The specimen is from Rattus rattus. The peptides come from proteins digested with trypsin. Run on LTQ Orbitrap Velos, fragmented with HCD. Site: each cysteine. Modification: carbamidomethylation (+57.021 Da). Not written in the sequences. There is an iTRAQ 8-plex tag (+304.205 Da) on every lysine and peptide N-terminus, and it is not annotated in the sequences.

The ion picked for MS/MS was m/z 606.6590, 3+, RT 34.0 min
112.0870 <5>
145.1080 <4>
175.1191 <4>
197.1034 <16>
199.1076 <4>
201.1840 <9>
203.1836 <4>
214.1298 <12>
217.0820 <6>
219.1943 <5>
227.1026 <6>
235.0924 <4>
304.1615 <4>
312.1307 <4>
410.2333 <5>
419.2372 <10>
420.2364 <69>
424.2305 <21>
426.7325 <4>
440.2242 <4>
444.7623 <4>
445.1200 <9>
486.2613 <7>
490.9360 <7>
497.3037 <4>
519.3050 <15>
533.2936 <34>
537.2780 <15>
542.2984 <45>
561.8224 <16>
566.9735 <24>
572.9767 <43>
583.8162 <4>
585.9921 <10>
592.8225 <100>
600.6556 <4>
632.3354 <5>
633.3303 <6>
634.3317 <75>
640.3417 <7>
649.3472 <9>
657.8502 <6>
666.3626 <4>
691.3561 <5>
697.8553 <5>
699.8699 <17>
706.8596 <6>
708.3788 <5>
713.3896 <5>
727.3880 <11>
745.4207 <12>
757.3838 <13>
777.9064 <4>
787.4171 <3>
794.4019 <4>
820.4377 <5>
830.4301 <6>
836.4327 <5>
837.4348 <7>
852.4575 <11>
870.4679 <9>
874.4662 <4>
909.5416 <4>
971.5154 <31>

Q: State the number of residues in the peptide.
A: Length: 13 residues.

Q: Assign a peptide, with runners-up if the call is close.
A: DVDGRPEIQRLDT
Probability correct: 0.99

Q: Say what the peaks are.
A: 235.0924 [y(2)], 632.3354 [y(5)], 745.4207 [y(6)], 874.4662 [y(7)], 971.5154 [y(8)], 486.2613 [y(8)^2+], 592.8225 [y(10)^2+], 699.8699 [y(12)^2+], 420.2364 [b(1)], 519.3050 [b(2)], 634.3317 [b(3)], 691.3561 [b(4)], 424.2305 [b(5)^2+], 537.2780 [b(7)^2+], 657.8502 [b(9)^2+], 217.0820 [y(2)-18], 583.8162 [y(10)-18^2+], 830.4301 [b(5)-17], 600.6556 [p-18^3+], 199.1076 [int. PE-28], 214.1298 [int. GR], 227.1026 [int. PE], 440.2242 [int. GRPE], 112.0870 [imm R-17]

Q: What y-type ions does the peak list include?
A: y2, y5, y6, y7, y8, y10 and y12.